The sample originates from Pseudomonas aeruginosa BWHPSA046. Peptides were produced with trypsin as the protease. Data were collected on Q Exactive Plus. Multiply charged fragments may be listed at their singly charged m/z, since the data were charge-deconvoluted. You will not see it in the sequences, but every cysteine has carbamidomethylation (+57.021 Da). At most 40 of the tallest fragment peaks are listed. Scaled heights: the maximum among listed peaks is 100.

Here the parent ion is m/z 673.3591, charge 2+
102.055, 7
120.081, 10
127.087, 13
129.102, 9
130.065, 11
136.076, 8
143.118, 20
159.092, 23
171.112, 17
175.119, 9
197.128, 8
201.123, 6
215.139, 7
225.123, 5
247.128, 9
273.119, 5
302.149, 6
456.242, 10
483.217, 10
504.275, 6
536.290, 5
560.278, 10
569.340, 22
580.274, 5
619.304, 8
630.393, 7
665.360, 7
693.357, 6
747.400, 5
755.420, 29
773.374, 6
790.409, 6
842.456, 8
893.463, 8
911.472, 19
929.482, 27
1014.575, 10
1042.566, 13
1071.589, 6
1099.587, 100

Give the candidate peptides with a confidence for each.
1. RIDALWSSLGID | confident

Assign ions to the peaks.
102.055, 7 [none]
120.081, 10 [none]
127.087, 13 [none]
129.102, 9 [none]
130.065, 11 [none]
136.076, 8 [none]
143.118, 20 [internal LG-CO]
159.092, 23 [W immonium]
171.112, 17 [internal LG]
175.119, 9 [none]
197.128, 8 [none]
201.123, 6 [internal SL]
215.139, 7 [none]
225.123, 5 [none]
247.128, 9 [y2]
273.119, 5 [none]
302.149, 6 [none]
456.242, 10 [b8-H2O^2+]
483.217, 10 [none]
504.275, 6 [none]
536.290, 5 [none]
560.278, 10 [none]
569.340, 22 [b5]
580.274, 5 [none]
619.304, 8 [none]
630.393, 7 [none]
665.360, 7 [none]
693.357, 6 [none]
747.400, 5 [none]
755.420, 29 [b6]
773.374, 6 [none]
790.409, 6 [none]
842.456, 8 [b7]
893.463, 8 [none]
911.472, 19 [b8-H2O]
929.482, 27 [b8]
1014.575, 10 [a9]
1042.566, 13 [b9]
1071.589, 6 [a10]
1099.587, 100 [b10]

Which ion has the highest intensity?
The peak at m/z 1099.587 belongs to b10, i.e. the first 10 residues (RIDALWSSLG), charge 1+.